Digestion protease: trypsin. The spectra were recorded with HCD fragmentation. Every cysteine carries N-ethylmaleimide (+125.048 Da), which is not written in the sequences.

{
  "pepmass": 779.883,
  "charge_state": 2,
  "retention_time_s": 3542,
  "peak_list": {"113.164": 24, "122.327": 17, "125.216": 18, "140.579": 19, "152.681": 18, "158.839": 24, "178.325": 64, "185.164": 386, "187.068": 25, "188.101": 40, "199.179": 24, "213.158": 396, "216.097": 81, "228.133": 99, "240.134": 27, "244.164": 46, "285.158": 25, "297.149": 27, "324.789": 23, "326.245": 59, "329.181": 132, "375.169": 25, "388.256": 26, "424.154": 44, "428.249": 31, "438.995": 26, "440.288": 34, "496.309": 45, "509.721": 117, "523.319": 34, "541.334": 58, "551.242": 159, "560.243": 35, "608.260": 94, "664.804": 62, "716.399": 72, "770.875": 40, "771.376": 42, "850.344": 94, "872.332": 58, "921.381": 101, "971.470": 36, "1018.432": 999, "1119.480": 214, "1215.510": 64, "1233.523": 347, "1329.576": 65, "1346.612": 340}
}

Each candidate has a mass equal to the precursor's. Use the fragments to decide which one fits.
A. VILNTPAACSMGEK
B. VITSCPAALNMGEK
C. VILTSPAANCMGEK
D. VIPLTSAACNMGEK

A. Matched fragment ions of the b and y series: 12 for A, 2 for B, 4 for C and 2 for D.

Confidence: 0.99
Ion assignments:
| m/z | ion |
|---|---|
| 1018.432 | y9 |
| 213.158 | b2 |
| 185.164 | a2 |
| 1233.523 | y11 |
| 1346.612 | y12 |
| 1119.480 | y10 |
| 329.181 | int(LNT) |
| 509.721 | y9++ |
| 921.381 | y8 |
| 228.133 | int(LN) |
| 850.344 | y7 |
| 608.260 | y11-H2O++ |
| 216.097 | int(NT) |
| 1329.576 | y12-NH3 |
| 1215.510 | y11-H2O |
| 664.804 | y12-H2O++ |
| 326.245 | b3 |
| 541.334 | b5 |
| 771.376 | precursor-NH3++ |
| 770.875 | precursor-H2O++ |
| 188.101 | int(NT-CO) |
| 560.243 | y10++ |
| 440.288 | b4 |
| 523.319 | b5-H2O |
| 240.134 | int(PAA) |